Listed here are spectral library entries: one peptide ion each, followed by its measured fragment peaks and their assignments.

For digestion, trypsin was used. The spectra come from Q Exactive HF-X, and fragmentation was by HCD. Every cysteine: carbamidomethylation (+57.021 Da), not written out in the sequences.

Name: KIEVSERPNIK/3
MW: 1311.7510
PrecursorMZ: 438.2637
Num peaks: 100
101.073 5
101.109 4 a1
102.057 4 imm. E
110.073 9
120.082 7
129.068 4
129.104 100 y1-H2O
130.088 23 y1-NH3
131.084 3
136.064 4
136.078 11
143.120 12
147.115 26 y1
159.079 4
171.115 23
173.131 3
175.121 15
183.116 3
183.151 3
185.168 4
187.110 6
187.147 6
197.167 17
199.111 3
201.126 11
207.116 7
212.107 5
215.142 14
225.163 4 b2-NH3
227.106 3
239.153 4
240.138 7
242.191 3 b2
243.137 18
258.149 5
260.201 4 y2
262.154 3
272.175 7
287.139 4
288.208 3
300.923 4
308.174 4
309.178 8
311.176 4
319.178 5
321.706 7
323.670 3
343.226 3
344.197 7
354.209 4 b3-NH3
363.203 14
371.243 6
372.710 5
382.213 3
396.218 5
418.059 4
418.247 7
420.645 4
422.246 4 y7++
429.256 8
432.588 57 precursor-NH3+++
470.045 3
471.300 4 y4
471.777 12 y8++
476.289 20
499.339 7
502.203 4
511.342 5
518.783 9 b9-NH3++
527.296 29 b9++
536.301 41 y9++
539.338 3
543.258 7
547.328 29
561.325 4
569.839 8
575.324 3 b10-NH3++
583.837 3 b10++
586.370 4
592.843 43 y10++
597.833 4
618.364 13
633.344 4
642.410 8
646.332 6
659.355 4
675.345 3
685.443 3
705.399 26
744.414 7
761.368 4
762.423 49
812.397 6
826.453 3 y7-NH3
843.480 17 y7
897.493 5
925.491 8
942.542 14 y8
1038.575 3
1071.595 5 y9
Posterior probability: 99%

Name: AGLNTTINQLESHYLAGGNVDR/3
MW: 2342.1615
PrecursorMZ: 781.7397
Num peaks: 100
101.073 8 a2
110.073 11 imm. H
129.104 32
133.088 8
136.078 82 imm. Y
143.120 10
147.115 16
157.099 18
159.094 10
171.116 13
173.131 15
175.122 26 y1
197.131 8
198.090 8
199.183 11
200.106 24
201.126 11
216.101 17
226.122 11
228.138 31
233.096 10
242.154 24 b3
243.113 11
260.201 8
262.143 11
271.144 8 internal GNV
285.162 11 internal GLN
287.103 9
311.176 16
333.182 20
339.170 8 b4-NH3
356.198 29 b4
389.134 8
412.220 12
427.234 11
439.236 8 b5-H2O
440.223 8 b5-NH3
446.267 11
457.249 9 b5
516.208 7
523.286 8
540.324 15
583.333 10
594.799 9 y11++
611.369 8
617.307 31 y6
659.321 9 y12++
680.370 11
688.348 41 y7
695.356 10
715.865 12 y13++
727.392 8
730.402 8
733.383 9
750.366 11
771.382 7 y14-NH3++
776.066 9 precursor-NH3+++
779.893 7 y14++
794.407 10
794.904 24
795.407 27
801.432 35 y8
814.417 9
814.908 8
822.916 31
823.417 100
836.918 50 y15++
858.510 9
879.457 17
879.958 54
880.459 67
893.460 40 y16++
928.458 8
935.474 8 y17-NH3++
936.492 8
937.505 11
943.985 48 y17++
964.497 24 y9
980.516 15
985.501 10 y18-H2O++
988.546 7
992.527 11
993.529 13
994.512 37 y18++
999.490 13
1000.495 14
1042.531 9 y19-H2O++
1043.019 19 y19-NH3++
1051.529 24 y19++
1058.576 10
1059.581 16
1101.557 10 y10
1129.619 11
1130.619 15
1188.592 16 y11
1200.645 9
1201.657 13
1231.572 8
1232.582 13
1317.638 13 y12
Posterior probability: 99%

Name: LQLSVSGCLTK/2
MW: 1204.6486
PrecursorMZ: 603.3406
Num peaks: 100
101.073 25 imm. Q
110.073 21
112.089 8
120.083 41
129.104 13 y1-H2O
130.088 10 y1-NH3
131.120 39
136.078 5
143.120 96
147.115 23 y1
157.111 5
157.136 55
158.095 4
169.136 9
171.080 5
171.115 27
175.122 12
177.105 15
185.131 20
187.147 52
197.131 17
201.126 13
205.100 15
208.099 6
209.106 6
214.158 16 a2
215.142 14
225.126 24 b2-NH3
226.122 6
229.121 4
237.138 5
242.153 100 b2
243.132 5
243.162 4
246.185 9
248.164 6 y2
254.153 14
262.144 6
269.128 5
272.164 14
276.170 21
281.092 9
286.155 10
287.137 4
299.103 5
313.191 23
318.185 10
339.244 6
345.254 10
355.240 10 b3
363.193 13
369.192 6
382.215 9
397.190 11
400.168 8
401.149 4
418.178 15 internal SGCL
447.231 4
496.261 10
497.243 8
501.345 13
503.260 35
506.264 9
510.265 13
529.286 8
537.792 9 y10-H2O++
575.339 18
578.306 10 y5
581.298 8
582.278 23
586.307 14
612.387 7
617.795 6
621.345 8
629.407 14
635.307 6
665.338 29 y6
668.325 5
695.345 9
711.838 37
760.449 24
764.406 14 y7
768.379 8
782.379 37
798.371 14
818.904 14
825.446 5
851.441 43 y8
895.464 34
896.421 5
907.530 5
927.416 32
934.427 4
964.526 64 y9
1006.496 15
1023.524 20
1026.488 26
1075.557 8 y10-NH3
1163.550 12
1234.580 4
Posterior probability: 99%

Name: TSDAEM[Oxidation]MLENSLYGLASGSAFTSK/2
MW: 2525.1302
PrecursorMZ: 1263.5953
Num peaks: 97
113.370 6
129.104 13 y1-H2O
130.087 6 y1-NH3
133.063 9
147.115 13 y1
171.114 5 internal GL
175.122 9
201.090 5 internal AE
201.126 11 internal SL
215.143 12
222.401 6
229.123 11
234.112 16
234.148 23 y2
245.078 6
256.081 5
271.194 5
277.123 7
279.086 5 internal M[Oxidation]M
284.128 7
300.159 8
300.947 43
304.121 12 b3
314.109 4
318.524 5
335.197 47 y3
354.101 5
358.166 12
375.158 7 b4
392.154 10
416.216 6
418.981 12
419.034 7
463.157 6 internal DAEM[Oxidation]
477.240 10
482.268 35 y4
486.192 9 b5-H2O
504.196 13 b5
505.236 33
521.217 15 internal EM[Oxidation]ML
553.304 23 y5
587.229 9
598.120 8
615.216 10
620.270 8
633.229 20 b6-H2O
640.345 14 y6
651.239 23 b6
681.219 34
689.368 6
691.299 12
697.363 43 y7
706.284 15
718.274 12
764.269 15 b7-H2O
782.279 23 b7
784.392 82 y8
802.425 6
804.387 29
813.358 6
831.367 13 b8-CH4SO
855.432 88 y9
859.320 7
877.360 17 b8-H2O
895.361 24 b8
896.390 6
899.467 7
917.467 23
968.509 23 y10
1006.398 8 b9-H2O
1016.529 16
1024.413 13 b9
1024.643 20
1025.538 100 y11
1026.527 28
1062.510 9
1138.450 10 b10
1161.549 6
1180.580 8
1188.604 83 y12
1199.656 11
1225.479 11 b11
1232.095 8
1233.618 10
1235.619 11
1244.628 8
1301.680 29 y13
1364.671 8
1388.726 32 y14
1485.734 9 y15-NH3
1495.716 14
1502.771 42 y15
1614.756 9 y16-NH3
1631.818 48 y16
1632.788 19
1744.882 14 y17
1745.918 12
Posterior probability: 99%

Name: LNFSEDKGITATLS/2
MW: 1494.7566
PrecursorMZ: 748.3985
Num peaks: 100
120.083 11 imm. F
129.104 10
143.120 5
145.099 6
155.084 5
173.095 10
175.122 8
183.116 14
183.152 4
187.147 28
197.131 6
199.183 8
200.142 11 a2
201.126 8 y2-H2O
202.085 7
211.111 15 b2-NH3
215.142 69
219.137 35 y2
228.138 100 b2
234.127 6
243.137 40
256.132 26 internal TAT-H2O
262.123 7
268.169 7
274.144 7 internal TAT
283.144 6
284.128 4
300.937 15
301.155 6 internal DKG
302.176 8 y3-H2O
320.186 5 y3
338.187 60
357.178 9
367.168 4
369.219 8
375.208 18 b3
426.201 12
444.215 9
453.215 11
462.242 6 b4
497.277 5
498.266 5
515.288 6
516.762 7
525.281 6
544.287 10 b10-H2O++
544.777 6 b10-NH3++
552.285 15 y11-H2O++
573.784 5
574.275 5
579.802 7 b11-H2O++
586.322 5
588.809 7 b11++
612.318 5
616.324 6
621.320 6
630.325 24 b12-H2O++
634.803 4
639.330 6 b12++
651.356 30
669.364 4
672.872 5
706.315 6 b6
731.365 4
764.441 16
777.389 7
798.404 5
802.396 4
834.411 5 b7
865.491 22
878.435 4
885.443 11
891.429 10 b8
903.448 5
916.496 7
949.480 5
952.522 83
976.519 5 a9
987.493 5 b9-NH3
1004.517 28 b9
1006.497 4
1016.534 5 y10-H2O
1032.515 19
1034.542 6 y10
1050.520 6
1051.594 22
1058.470 5
1063.525 5
1087.556 6 b10-H2O
1105.575 9 b10
1121.580 11 y11
1138.629 11
1164.574 6
1176.605 12 b11
1252.684 12
1253.660 26
1259.647 29 b12-H2O
1268.642 11 y12
1271.608 6
1277.659 16 b12
Posterior probability: 99%